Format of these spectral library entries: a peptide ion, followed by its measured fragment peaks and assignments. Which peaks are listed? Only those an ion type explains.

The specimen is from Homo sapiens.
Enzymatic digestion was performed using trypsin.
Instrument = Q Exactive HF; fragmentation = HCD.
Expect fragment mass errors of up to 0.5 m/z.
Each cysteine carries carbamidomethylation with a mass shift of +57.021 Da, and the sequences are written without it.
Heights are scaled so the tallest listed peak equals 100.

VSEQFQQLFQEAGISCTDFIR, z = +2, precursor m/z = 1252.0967
m/z: 175.2 | I: 80 [y1]
m/z: 187.1 | I: 31 [b2]
m/z: 298.2 | I: 31 [b3-H2O]
m/z: 316.2 | I: 29 [b3]
m/z: 418.3 | I: 23 [y3-NH3]
m/z: 426.3 | I: 19 [b4-H2O]
m/z: 435.2 | I: 100 [y3]
m/z: 436.2 | I: 26 [y3 M+1]
m/z: 444.2 | I: 30 [b4]
m/z: 533.3 | I: 20 [y4-NH3]
m/z: 550.4 | I: 20 [y4]
m/z: 811.4 | I: 20 [y6]
m/z: 898.4 | I: 63 [y7]
m/z: 1011.5 | I: 20 [y8]
m/z: 1068.4 | I: 53 [y9]
m/z: 1069.4 | I: 33 [y9 M+1]
m/z: 1139.5 | I: 90 [y10]
m/z: 1140.5 | I: 29 [y10 M+1]
m/z: 1268.6 | I: 54 [y11]
m/z: 1269.6 | I: 29 [y11 M+1]
m/z: 1379.7 | I: 28 [y12-NH3]
m/z: 1380.7 | I: 19 [y12-NH3 M+1]
m/z: 1396.6 | I: 38 [y12]
m/z: 1543.7 | I: 35 [y13]
m/z: 1544.7 | I: 23 [y13 M+1]
Estimated confidence: near certain

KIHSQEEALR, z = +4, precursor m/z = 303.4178
m/z: 175.2 | I: 100 [y1]
m/z: 233.9 | I: 22 [b4(2+)]
m/z: 242.3 | I: 13 [b2]
m/z: 288.2 | I: 74 [y2]
m/z: 359.2 | I: 27 [y3]
m/z: 360.2 | I: 6 [y3 M+1]
m/z: 362.2 | I: 10 [b6(2+) or b3-NH3]
m/z: 379.2 | I: 9 [b3]
Estimated confidence: near certain

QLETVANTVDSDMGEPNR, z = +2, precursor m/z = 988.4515
m/z: 175.2 | I: 86 [y1]
m/z: 214.2 | I: 71 [a2]
m/z: 242.2 | I: 41 [b2]
m/z: 353.2 | I: 51 [b3-H2O]
m/z: 386.3 | I: 81 [y3]
m/z: 454.3 | I: 32 [b4-H2O]
m/z: 472.3 | I: 25 [b4]
m/z: 572.3 | I: 26 [y5]
m/z: 703.3 | I: 100 [y6]
m/z: 905.3 | I: 82 [y8]
m/z: 924.7 | I: 35 [y17(2+)]
m/z: 979.4 | I: 30 [p-H2O(2+)]
m/z: 1020.5 | I: 38 [y9]
m/z: 1119.5 | I: 46 [y10]
m/z: 1220.5 | I: 41 [y11]
m/z: 1334.6 | I: 59 [y12]
m/z: 1405.5 | I: 67 [y13]
Estimated confidence: near certain

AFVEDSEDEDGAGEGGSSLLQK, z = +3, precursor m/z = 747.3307
m/z: 129.2 | I: 25 [y1-H2O]
m/z: 147.1 | I: 32 [y1]
m/z: 191.1 | I: 65 [a2]
m/z: 219.2 | I: 62 [b2]
m/z: 257.2 | I: 14 [y2-H2O]
m/z: 275.1 | I: 29 [y2]
m/z: 318.2 | I: 20 [b3]
m/z: 388.2 | I: 36 [y3]
m/z: 447.3 | I: 16 [b4]
m/z: 488.3 | I: 16 [y10(2+)]
m/z: 501.2 | I: 21 [y4]
m/z: 588.4 | I: 20 [y5]
m/z: 675.5 | I: 19 [y6]
m/z: 726.3 | I: 37 [b14(2+)]
m/z: 732.5 | I: 29 [y7]
m/z: 789.5 | I: 100 [y8]
m/z: 790.5 | I: 37 [y8 M+1]
m/z: 975.5 | I: 48 [y10]
m/z: 976.6 | I: 24 [y10 M+1]
Estimated confidence: near certain

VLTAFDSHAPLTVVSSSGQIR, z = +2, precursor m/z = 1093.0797
m/z: 157.1 | I: 5 [y1-H2O]
m/z: 175.2 | I: 11 [y1]
m/z: 185.2 | I: 11 [a2]
m/z: 213.3 | I: 13 [b2]
m/z: 288.2 | I: 5 [y2]
m/z: 296.1 | I: 11 [b3-H2O]
m/z: 314.1 | I: 8 [b3]
m/z: 367.2 | I: 10 [b4-H2O]
m/z: 385.3 | I: 5 [b4]
m/z: 504.3 | I: 6 [a5]
m/z: 734.3 | I: 10 [y7 or b7]
m/z: 833.4 | I: 6 [y8]
m/z: 853.4 | I: 5 [b8-H2O]
m/z: 871.4 | I: 6 [b8]
m/z: 932.6 | I: 4 [y9]
m/z: 942.6 | I: 8 [b9]
m/z: 1033.6 | I: 12 [y10]
m/z: 1146.7 | I: 6 [y11]
m/z: 1243.6 | I: 100 [y12]
m/z: 1244.7 | I: 13 [y12 M+1]
m/z: 1314.7 | I: 40 [y13]
m/z: 1315.6 | I: 7 [y13 M+1]
m/z: 1324.7 | I: 4 [a13]
m/z: 1451.8 | I: 9 [y14 or b14]
Estimated confidence: near certain